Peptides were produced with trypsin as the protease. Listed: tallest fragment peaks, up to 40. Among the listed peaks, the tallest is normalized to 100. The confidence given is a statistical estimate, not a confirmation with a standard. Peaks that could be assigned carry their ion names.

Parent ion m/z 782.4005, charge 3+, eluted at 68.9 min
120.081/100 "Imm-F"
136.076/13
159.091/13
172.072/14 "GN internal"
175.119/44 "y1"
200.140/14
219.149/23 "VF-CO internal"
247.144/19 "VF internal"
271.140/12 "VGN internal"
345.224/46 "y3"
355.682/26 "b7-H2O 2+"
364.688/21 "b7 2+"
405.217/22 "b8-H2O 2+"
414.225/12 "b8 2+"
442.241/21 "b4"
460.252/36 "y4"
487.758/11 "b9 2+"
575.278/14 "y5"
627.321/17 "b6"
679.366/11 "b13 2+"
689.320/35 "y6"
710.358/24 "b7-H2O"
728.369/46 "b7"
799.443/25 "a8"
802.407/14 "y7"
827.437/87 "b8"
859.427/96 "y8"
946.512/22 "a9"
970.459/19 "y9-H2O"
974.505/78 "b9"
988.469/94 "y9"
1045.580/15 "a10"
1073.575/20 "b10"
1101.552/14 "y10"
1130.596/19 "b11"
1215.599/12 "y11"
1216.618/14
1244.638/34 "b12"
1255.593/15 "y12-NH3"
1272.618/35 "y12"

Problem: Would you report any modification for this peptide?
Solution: No, none to report.

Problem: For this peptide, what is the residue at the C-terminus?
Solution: Arginine [R].

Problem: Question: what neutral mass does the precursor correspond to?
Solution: In daltons, 2344.180, from (m/z − 1.00728) × 3.

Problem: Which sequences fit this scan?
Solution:
1. RGLDANTVFVGNIEGLNDDAVR (99%)

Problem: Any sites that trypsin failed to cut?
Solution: 1 in total, after R1.